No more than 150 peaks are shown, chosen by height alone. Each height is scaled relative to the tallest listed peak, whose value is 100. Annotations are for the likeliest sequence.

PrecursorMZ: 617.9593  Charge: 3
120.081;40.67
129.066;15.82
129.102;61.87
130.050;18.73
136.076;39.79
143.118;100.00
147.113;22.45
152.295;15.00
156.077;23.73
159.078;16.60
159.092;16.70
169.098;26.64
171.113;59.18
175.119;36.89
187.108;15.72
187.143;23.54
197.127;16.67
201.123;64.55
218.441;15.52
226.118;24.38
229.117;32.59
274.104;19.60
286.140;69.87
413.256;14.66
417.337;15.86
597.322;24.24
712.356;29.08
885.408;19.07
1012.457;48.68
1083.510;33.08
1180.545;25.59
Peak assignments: y1 (175.12) | y4 (597.32) | y5 (712.36) | y9 (1012.46) | y10 (1083.51) | y11 (1180.55) | b2 (171.11) | b3 (286.14) | a2 (143.12) | int. AG (129.07) | int. PA (169.10) | int. DL-CO (201.12) | int. PAG (226.12) | int. DL (229.12) | int. GDT (274.10) | immonium W (159.09)
Hits:
#1 AVDLGDTPAGAGDDWVHR	90%
Calculated mass: 1850.8547 Da; Precursor mass error: +0.7 ppm; Matched intensity: 64%; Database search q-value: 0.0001; Observed mass: 1850.856 Da; Residues the ladder does not order: A1-V2, L4-T7, G10-D13, W15-H17

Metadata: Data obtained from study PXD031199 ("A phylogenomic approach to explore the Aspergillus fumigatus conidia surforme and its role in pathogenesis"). Experimental condition: material: conidial surface peptides (trypsin shaving); medium: potato dextrose agar. Proteolysis was carried out with trypsin. Note that the instrument was Q Exactive HF.